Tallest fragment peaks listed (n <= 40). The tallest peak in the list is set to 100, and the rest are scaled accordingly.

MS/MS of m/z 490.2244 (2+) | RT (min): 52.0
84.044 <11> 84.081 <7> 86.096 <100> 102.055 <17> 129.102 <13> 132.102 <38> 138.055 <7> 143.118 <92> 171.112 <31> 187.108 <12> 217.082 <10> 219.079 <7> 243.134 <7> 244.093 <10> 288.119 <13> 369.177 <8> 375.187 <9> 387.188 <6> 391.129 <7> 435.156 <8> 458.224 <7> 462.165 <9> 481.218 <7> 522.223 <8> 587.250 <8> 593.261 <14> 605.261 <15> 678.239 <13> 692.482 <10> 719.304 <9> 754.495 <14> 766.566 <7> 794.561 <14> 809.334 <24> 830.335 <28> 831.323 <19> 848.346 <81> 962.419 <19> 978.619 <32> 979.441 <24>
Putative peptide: GLSEAM[Oxidation]NEL (prob. 99%)
Chemical formula: C39H66N10O17S; Theoretical neutral mass: 978.4328 Da; Intensity explained: 81%; Cleavages seen: 6 of 8; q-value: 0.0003; Protein match: Kinetochore protein NDC80 homolog (NDC80, O14777); Neutral mass: 978.434 Da
What each peak is:
84.044 <11>(imm. E-H2O) 84.081 <7>(?) 86.096 <100>(imm. L/I) 102.055 <17>(imm. E) 129.102 <13>(?) 132.102 <38>(y1) 138.055 <7>(?) 143.118 <92>(a2) 171.112 <31>(b2) 187.108 <12>(?) 217.082 <10>(internal SE) 219.079 <7>(internal AM[Oxidation]) 243.134 <7>(y2-H2O) 244.093 <10>(internal NE) 288.119 <13>(internal SEA) 369.177 <8>(b4-H2O) 375.187 <9>(y3) 387.188 <6>(b4) 391.129 <7>(internal M[Oxidation]NE) 435.156 <8>(internal SEAM[Oxidation]) 458.224 <7>(b5) 462.165 <9>(internal EAM[Oxidation]N) 481.218 <7>(prec-H2O 2+) 522.223 <8>(y4) 587.250 <8>(b6-H2O) 593.261 <14>(y5) 605.261 <15>(b6) 678.239 <13>(?) 692.482 <10>(?) 719.304 <9>(b7) 754.495 <14>(?) 766.566 <7>(?) 794.561 <14>(?) 809.334 <24>(y7) 830.335 <28>(b8-H2O) 831.323 <19>(b8-NH3) 848.346 <81>(b8) 962.419 <19>(?) 978.619 <32>(?) 979.441 <24>(prec)

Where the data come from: Source organism: Homo sapiens. HLA-I complexes from SK-N-MC/HLA-A*02:01 cells were immunoprecipitated (bb7.2 then w6/32) and acid-eluted. Peptides were fractionated on monolithic C18 RP-HPLC into pools, then analysed label-free on an Orbitrap Fusion. Sample details: run type: fraction series; strain: SK-N-MC expressing HLA-A*02:01; material: cells; health: Ewing sarcoma; treatment: untreated; extract: HLA class I peptides (bb7.2 immunoprecipitation); fraction: 1. Proteolytic digestion was not part of the sample preparation. MS/MS acquired on Orbitrap Fusion.